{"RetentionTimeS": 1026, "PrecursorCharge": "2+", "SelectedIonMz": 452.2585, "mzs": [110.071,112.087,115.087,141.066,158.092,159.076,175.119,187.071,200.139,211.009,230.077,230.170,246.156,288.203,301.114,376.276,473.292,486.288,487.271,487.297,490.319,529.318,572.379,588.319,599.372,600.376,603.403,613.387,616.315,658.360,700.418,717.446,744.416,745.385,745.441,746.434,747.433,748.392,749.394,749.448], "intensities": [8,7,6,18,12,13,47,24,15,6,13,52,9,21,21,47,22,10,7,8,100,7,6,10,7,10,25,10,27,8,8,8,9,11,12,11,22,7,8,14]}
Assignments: 376.276 y1 +K[TMT6plex] | 603.403 y4 +GLG | 717.446 y5 +N | 187.071 b2 +[Acetyl]-GS | 301.114 b3 +N | 700.418 y5-NH3 | 159.076 a2 | 230.170 intact tag
Top candidate: [Acetyl]-GSNGLGK[TMT6plex]
Estimated probability: 85%
Not ruled out: [Acetyl]-GSNLGGK[TMT6plex], 5%
PTMs: acetylation on the N-terminus and a TMT 6/10/11-plex tag on K7 | Elemental formula: C35[13C]4H67N10[15N]O13 | Monoisotopic mass: 902.5024 Da | Precursor mass error: +0.0 ppm | Bonds covered: 3 of 6 | Organism: Mus musculus | Order not shown by the fragments: G1-S2, G4-G6

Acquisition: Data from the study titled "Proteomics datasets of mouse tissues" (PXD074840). Species: Mus musculus. Experimental condition: strain: C57BL/6N; sex: male and female mixed in TMT set. Protein digestion was performed with trypsin. Measured on Orbitrap Exploris 240 (HCD).